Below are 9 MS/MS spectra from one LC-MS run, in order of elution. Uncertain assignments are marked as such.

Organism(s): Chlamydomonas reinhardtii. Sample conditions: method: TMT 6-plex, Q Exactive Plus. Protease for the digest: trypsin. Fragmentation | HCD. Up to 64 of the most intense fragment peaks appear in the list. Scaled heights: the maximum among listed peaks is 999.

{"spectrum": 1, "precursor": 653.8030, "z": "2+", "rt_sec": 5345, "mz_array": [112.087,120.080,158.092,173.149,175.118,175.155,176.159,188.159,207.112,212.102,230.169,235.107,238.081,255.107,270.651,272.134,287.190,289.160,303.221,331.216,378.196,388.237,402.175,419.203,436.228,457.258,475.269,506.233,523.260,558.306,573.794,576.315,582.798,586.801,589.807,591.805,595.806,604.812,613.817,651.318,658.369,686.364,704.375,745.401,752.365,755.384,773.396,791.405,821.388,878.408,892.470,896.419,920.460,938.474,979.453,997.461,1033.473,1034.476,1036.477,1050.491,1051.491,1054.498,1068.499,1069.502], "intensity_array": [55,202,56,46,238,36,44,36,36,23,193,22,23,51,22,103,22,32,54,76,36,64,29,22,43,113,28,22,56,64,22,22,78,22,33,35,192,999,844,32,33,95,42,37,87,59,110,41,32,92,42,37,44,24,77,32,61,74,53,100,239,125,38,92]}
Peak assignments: y1 (175.118) | y2 (289.160) | y3 (436.228) | y4 (523.260) | y5 (651.318) | y6 (752.365) | b1 (331.216) | b2 (388.237) | y1-NH3 (158.092) | y2-NH3 (272.134) | y3-NH3 (419.203) | y4-NH3 (506.233) | y7-H3PO4 (821.388) | y8-H3PO4 (878.408) | b3-H3PO4 (457.258) | b4-H3PO4 (558.306) | b5-H3PO4 (686.364) | b6-H3PO4 (773.396) | b7-H3PO4 (920.460) | a1 (303.221) | prec-H3PO4^2 (604.812) | internal SF-CO (207.112) | internal SF (235.107) | immonium R-NH3 (112.087) | immonium F (120.080) | cleaved tag (230.169)
Match: (tmt)-TGS(ph)TQSFNR
ID confidence: good
Could also be: (tmt)-TGST(ph)QSFNR - speculative
The doubt is over which residue is modified.
Modified residues: a TMT 6/10/11-plex tag on the N-terminus and phosphorylation on S3; Molecular formula: C48[13C]4H85N15[15N]O21P; Theoretical neutral mass: 1305.5917 Da; Taxon: Chlamydomonas reinhardtii; Precursor neutral mass: 1305.591 Da

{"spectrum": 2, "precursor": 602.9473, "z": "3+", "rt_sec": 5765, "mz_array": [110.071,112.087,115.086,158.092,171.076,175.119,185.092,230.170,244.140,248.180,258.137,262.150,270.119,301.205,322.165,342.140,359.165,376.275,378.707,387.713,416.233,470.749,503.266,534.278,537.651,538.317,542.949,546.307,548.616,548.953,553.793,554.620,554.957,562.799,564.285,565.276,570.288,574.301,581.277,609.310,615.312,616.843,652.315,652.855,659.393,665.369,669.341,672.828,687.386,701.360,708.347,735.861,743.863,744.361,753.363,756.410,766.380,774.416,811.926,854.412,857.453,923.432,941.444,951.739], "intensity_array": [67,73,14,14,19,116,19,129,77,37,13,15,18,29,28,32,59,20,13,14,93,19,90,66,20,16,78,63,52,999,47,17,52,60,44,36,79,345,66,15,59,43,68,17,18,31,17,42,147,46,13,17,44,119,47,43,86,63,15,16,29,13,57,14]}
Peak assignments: y1 (175.119) | b1 (301.205) | b2 (416.233) | b3 (503.266) | b4 (574.301) | b5 (687.386) | b6 (774.416) | y1-NH3 (158.092) | y2-H3PO4 (244.140) | y3-H3PO4 (359.165) | y4-H3PO4^2 (258.137) | b6-H2O (756.410) | b7-H2O (857.453) | a4 (546.307) | a5 (659.393) | prec-H3PO4^3 (570.288) | immonium R-NH3 (112.087) | cleaved tag (230.170)
Match: (tmt)-ADSALSTTAM(ox)RDS(ph)R
ID confidence: good
Could also be: (tmt)-ADSALSTT(ph)AM(ox)RDSR - speculative; (tmt)-ADSALST(ph)TAM(ox)RDSR - speculative
The doubt is over which residue is modified.
Modified residues: a TMT 6/10/11-plex tag on the N-terminus, oxidation on M10 and phosphorylation on S13; Molecular formula: C65[13C]4H121N21[15N]O30PS; Theoretical neutral mass: 1805.8182 Da; Taxon: Chlamydomonas reinhardtii; Precursor neutral mass: 1805.820 Da

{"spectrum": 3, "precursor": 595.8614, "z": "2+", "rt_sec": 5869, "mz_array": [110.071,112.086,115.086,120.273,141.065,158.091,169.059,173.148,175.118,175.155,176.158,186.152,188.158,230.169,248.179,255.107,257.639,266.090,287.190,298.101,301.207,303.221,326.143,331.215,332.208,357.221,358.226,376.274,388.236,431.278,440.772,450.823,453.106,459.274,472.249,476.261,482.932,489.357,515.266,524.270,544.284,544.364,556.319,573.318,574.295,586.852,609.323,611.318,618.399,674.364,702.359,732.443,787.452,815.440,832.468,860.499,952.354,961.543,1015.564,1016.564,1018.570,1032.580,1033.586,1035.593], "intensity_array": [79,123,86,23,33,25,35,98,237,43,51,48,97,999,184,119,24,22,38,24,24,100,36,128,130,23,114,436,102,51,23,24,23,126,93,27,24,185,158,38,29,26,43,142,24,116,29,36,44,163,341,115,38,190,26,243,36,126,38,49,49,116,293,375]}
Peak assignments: y1 (376.274) | y2 (489.357) | y3 (618.399) | y4 (732.443) | y6 (860.499) | b1 (331.215) | b2 (388.236) | b3 (459.274) | b4 (573.318) | b5 (702.359) | b6 (815.440) | a1 (303.221) | a3 (431.278) | a5 (674.364) | a6 (787.452) | prec-H2O^2 (586.852) | cleaved tag (230.169)
Match: (tmt)-TGANEIK(tmt)
ID confidence: firm
Modified residues: a TMT 6/10/11-plex tag on the N-terminus and a TMT 6/10/11-plex tag on K7; Molecular formula: C46[13C]8H93N11[15N]2O16; Theoretical neutral mass: 1189.7072 Da; Taxon: Chlamydomonas reinhardtii; Precursor neutral mass: 1189.708 Da

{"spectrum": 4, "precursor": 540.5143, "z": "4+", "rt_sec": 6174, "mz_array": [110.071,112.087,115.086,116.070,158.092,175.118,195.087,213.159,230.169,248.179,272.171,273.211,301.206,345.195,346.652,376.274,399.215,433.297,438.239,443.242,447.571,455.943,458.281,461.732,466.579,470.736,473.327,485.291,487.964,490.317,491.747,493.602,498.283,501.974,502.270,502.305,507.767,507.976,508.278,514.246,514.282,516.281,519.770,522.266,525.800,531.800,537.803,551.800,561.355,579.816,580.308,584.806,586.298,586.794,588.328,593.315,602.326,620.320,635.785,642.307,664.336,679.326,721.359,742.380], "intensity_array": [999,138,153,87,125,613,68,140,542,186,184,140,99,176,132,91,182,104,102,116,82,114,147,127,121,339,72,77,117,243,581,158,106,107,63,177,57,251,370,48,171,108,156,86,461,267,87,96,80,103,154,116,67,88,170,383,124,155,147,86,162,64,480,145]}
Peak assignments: y1 (175.118) | y4 (522.266) | y6 (664.336) | y7 (721.359) | y1-NH3 (158.092) | b7-H3PO4^2 (516.281) | b8-H3PO4^2 (551.800) | b9-H3PO4^2 (602.326) | b9-H2O^2 (642.307) | immonium H (110.071) | immonium R-NH3 (112.087) | cleaved tag (230.169)
Match: (tmt)-RAS(ph)RDYAATHGAAAFER
ID confidence: good
Modified residues: a TMT 6/10/11-plex tag on the N-terminus and phosphorylation on S3; Molecular formula: C86[13C]4H141N29[15N]O30P; Theoretical neutral mass: 2158.0272 Da; Taxon: Chlamydomonas reinhardtii; Precursor neutral mass: 2158.028 Da

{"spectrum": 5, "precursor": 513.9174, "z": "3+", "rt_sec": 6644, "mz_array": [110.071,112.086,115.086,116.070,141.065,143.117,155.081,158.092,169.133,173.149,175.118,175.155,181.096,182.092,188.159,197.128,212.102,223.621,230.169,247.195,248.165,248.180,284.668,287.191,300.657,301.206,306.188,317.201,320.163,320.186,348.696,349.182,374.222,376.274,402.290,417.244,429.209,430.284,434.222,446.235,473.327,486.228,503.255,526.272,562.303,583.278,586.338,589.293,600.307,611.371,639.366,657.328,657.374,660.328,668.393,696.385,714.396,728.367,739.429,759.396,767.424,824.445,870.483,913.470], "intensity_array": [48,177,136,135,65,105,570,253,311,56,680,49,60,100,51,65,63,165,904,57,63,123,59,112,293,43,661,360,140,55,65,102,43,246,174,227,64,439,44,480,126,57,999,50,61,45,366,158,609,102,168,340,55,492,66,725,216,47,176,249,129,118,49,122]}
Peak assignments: y1 (175.118) | y3 (349.182) | y4 (446.235) | y4^2 (223.621) | y5 (503.255) | y6 (600.307) | y6^2 (300.657) | y7 (657.328) | y8 (728.367) | b1 (317.201) | b2 (430.284) | y1-NH3 (158.092) | y4-NH3 (429.209) | y5-NH3 (486.228) | y6-NH3 (583.278) | y7-H2O^2 (320.163) | b4-H3PO4 (586.338) | b5-H3PO4 (657.374) | b6-H3PO4 (714.396) | a2 (402.290) | internal GP (155.081) | internal GPG (212.102) | immonium R-NH3 (112.086) | cleaved tag (230.169)
Match: (tmt)-SLSS(ph)AGAGPGPSSR
ID confidence: tentative
Could also be: (tmt)-SLS(ph)SAGAGPGPSSR - tentative
The doubt is over which residue is modified.
Taxon: Chlamydomonas reinhardtii; Precursor neutral mass: 1538.730 Da

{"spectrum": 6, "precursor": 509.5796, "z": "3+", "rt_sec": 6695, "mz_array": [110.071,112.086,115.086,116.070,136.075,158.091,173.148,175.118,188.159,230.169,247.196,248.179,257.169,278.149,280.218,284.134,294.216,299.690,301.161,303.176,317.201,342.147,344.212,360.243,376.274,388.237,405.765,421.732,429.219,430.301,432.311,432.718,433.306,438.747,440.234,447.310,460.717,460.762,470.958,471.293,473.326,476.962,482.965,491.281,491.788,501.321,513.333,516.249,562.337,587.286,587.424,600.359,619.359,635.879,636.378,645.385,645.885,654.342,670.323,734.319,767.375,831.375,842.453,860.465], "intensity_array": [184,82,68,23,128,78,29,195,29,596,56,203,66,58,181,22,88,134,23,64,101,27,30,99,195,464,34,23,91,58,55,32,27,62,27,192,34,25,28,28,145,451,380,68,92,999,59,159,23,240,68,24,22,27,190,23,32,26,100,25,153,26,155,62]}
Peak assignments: y1 (175.118) | b1 (317.201) | b2 (388.237) | b3 (501.321) | b6 (842.453) | y1-NH3 (158.091) | y3-H3PO4 (301.161) | y5-H3PO4 (429.219) | y6-H3PO4 (516.249) | y7-H3PO4 (587.286) | y8-H3PO4 (734.319) | y9-H3PO4 (831.375) | a2 (360.243) | a3 (473.326) | internal PPM(ox) (342.147) | immonium R-NH3 (112.086) | cleaved tag (230.169)
Match: (tmt)-SALPPM(ox)ASGAGS(ph)R
ID confidence: good
Modified residues: a TMT 6/10/11-plex tag on the N-terminus, oxidation on M6 and phosphorylation on S12; Molecular formula: C57[13C]4H105N17[15N]O23PS; Theoretical neutral mass: 1525.7163 Da; Taxon: Chlamydomonas reinhardtii; Precursor neutral mass: 1525.717 Da

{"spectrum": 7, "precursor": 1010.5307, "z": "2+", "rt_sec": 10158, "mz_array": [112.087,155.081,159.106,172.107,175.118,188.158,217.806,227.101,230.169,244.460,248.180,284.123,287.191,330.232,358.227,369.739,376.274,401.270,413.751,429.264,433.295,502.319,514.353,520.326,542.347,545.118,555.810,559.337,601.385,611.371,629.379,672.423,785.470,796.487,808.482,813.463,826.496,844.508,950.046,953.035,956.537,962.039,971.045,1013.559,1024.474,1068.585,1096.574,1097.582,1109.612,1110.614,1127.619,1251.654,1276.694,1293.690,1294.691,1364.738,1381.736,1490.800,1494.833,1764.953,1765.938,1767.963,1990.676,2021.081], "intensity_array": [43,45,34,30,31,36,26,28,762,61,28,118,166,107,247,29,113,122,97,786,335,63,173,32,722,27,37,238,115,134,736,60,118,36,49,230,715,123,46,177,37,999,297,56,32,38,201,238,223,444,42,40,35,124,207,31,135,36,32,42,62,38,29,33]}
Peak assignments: y1 (376.274) | y2 (433.295) | b1 (287.191) | b2 (358.227) | b3 (429.264) | b4 (542.347) | b5 (629.379) | b7 (813.463) | b10 (1096.574) | y3-H3PO4 (502.319) | y4-H3PO4 (559.337) | y5-H3PO4 (672.423) | y7-H3PO4 (826.496) | y10-H3PO4 (1109.612) | y12-H3PO4 (1293.690) | b5-H2O (611.371) | a2 (330.232) | a3 (401.270) | a4 (514.353) | a5 (601.385) | a7 (785.470) | a10 (1068.585) | internal PG (155.081) | internal EP (227.101) | internal PGE (284.123) | cleaved tag (230.169) | b10 iso1 (1097.582)
Match: (tmt)-GAALSPSPGEPGLGS(ph)GK(tmt)
ID confidence: firm
Modified residues: a TMT 6/10/11-plex tag on the N-terminus, phosphorylation on S15 and a TMT 6/10/11-plex tag on K17; Molecular formula: C79[13C]8H145N20[15N]2O30P; Theoretical neutral mass: 2019.0444 Da; Taxon: Chlamydomonas reinhardtii; Precursor neutral mass: 2019.047 Da

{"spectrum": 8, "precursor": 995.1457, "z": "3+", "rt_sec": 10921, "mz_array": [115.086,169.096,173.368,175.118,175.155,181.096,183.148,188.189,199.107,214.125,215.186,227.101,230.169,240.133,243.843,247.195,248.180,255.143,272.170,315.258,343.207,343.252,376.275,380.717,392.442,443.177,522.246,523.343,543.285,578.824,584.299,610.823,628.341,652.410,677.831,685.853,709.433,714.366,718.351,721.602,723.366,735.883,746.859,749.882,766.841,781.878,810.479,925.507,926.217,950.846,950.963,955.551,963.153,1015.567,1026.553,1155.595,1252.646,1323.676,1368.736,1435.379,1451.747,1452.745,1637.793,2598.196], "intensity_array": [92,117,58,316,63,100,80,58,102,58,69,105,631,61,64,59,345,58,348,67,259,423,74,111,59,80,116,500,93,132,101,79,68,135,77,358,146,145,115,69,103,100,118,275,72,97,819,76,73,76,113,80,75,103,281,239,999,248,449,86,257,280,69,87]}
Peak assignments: y1 (175.118) | y2 (272.170) | y3 (343.207) | y6 (652.410) | y7 (709.433) | y8 (810.479) | y9 (925.507) | y10 (1026.553) | y11 (1155.595) | y12 (1252.646) | y13 (1323.676) | y15 (1451.747) | y17 (1637.793) | b7^2 (522.246) | b12^2 (766.841) | y2-NH3 (255.143) | b5-H3PO4^2 (380.717) | b14-H3PO4^2 (781.878) | internal AP (169.096) | internal PE-CO (199.107) | internal PE (227.101) | internal AAP (240.133) | internal PETD (443.177) | cleaved tag (230.169) | y15 iso1 (1452.745)
Match: (tmt)-S(ph)ARSFANM(ox)GVADGAAPETDTGPLVAPR
ID confidence: tentative
Could also be: (tmt)-SARS(ph)FANM(ox)GVADGAAPETDTGPLVAPR - tentative
The doubt is over which residue is modified.
Taxon: Chlamydomonas reinhardtii; Precursor neutral mass: 2982.415 Da

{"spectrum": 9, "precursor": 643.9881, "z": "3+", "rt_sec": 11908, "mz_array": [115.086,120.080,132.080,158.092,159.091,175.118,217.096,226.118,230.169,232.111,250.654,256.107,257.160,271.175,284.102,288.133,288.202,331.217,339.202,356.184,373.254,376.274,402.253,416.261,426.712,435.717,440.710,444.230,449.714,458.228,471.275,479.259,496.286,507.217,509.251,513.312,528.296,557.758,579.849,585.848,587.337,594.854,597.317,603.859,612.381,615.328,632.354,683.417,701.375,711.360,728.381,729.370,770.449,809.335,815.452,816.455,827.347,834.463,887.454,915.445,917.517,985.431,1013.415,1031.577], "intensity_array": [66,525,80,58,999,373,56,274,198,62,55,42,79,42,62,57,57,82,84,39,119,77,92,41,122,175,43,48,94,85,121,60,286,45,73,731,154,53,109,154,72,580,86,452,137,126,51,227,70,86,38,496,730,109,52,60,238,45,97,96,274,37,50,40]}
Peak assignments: y1 (175.118) | y2 (288.202) | y3 (416.261) | y4 (513.312) | y4^2 (257.160) | y5 (612.381) | y6 (683.417) | y7 (770.449) | y8 (917.517) | b1 (331.217) | b2 (402.253) | b6 (827.347) | y1-NH3 (158.092) | y2-NH3 (271.175) | y4-NH3 (496.286) | b3-H3PO4 (471.275) | b4-H3PO4 (528.296) | b5-H3PO4 (615.328) | b6-H3PO4 (729.370) | b6-H2O (809.335) | b7-H3PO4 (915.445) | internal PQ (226.118) | internal PQL (339.202) | immonium F (120.080) | immonium W (159.091) | cleaved tag (230.169)
Match: (tmt)-TAS(ph)GSNWFSAVPQLR
ID confidence: good
Could also be: (tmt)-TASGS(ph)NWFSAVPQLR - speculative
The doubt is over which residue is modified.
Modified residues: a TMT 6/10/11-plex tag on the N-terminus and phosphorylation on S3; Molecular formula: C80[13C]4H130N22[15N]O27P; Theoretical neutral mass: 1928.9349 Da; Taxon: Chlamydomonas reinhardtii; Precursor neutral mass: 1928.942 Da